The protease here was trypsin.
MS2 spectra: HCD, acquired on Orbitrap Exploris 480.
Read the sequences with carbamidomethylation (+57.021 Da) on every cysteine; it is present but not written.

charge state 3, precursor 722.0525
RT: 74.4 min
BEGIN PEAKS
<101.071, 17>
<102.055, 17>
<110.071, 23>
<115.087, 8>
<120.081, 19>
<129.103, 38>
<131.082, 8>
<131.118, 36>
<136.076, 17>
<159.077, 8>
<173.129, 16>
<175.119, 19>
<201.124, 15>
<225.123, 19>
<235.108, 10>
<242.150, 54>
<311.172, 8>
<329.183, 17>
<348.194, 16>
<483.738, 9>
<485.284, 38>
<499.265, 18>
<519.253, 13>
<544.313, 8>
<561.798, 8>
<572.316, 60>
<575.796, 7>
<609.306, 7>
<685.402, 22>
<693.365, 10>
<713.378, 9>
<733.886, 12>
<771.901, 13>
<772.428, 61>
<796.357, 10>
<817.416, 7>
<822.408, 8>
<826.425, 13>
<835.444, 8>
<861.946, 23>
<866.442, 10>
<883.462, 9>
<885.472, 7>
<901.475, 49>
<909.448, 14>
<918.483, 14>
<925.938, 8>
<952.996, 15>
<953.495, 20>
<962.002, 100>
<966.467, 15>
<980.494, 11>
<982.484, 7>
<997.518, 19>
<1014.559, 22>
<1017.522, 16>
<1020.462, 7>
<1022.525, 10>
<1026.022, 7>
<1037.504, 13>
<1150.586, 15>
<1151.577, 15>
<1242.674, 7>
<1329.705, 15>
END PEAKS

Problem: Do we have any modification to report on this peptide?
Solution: None.

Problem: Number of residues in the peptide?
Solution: Its length is 20 residues.

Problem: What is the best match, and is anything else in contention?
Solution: IQSLAGQHSDILESLSPNVR 99%

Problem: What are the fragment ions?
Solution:
imm(Q) 101.071
imm(E) 102.055
imm(H) 110.071
int SL-CO 173.129
y(1) 175.119
int SL 201.124
b(2)-NH3 225.123
b(2) 242.150
b(3)-H2O 311.172
b(3) 329.183
y(4) 485.284
y(9)-NH3^2 499.265
b(10)^2 519.253
y(5) 572.316
b(11)^2 575.796
y(6) 685.402
y(13)^2 733.886
y(7) 772.428
y(15)^2 826.425
b(8) 835.444
y(16)^2 861.946
y(8)-H2O 883.462
y(8) 901.475
y(17)^2 918.483
y(18)-H2O^2 952.996
y(18)-NH3^2 953.495
y(18)^2 962.002
y(9) 1014.559
y(19)-NH3^2 1017.522
y(19)^2 1026.022
b(10) 1037.504
b(11) 1150.586
y(11) 1242.674
y(12) 1329.705

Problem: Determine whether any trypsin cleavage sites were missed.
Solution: The peptide contains none.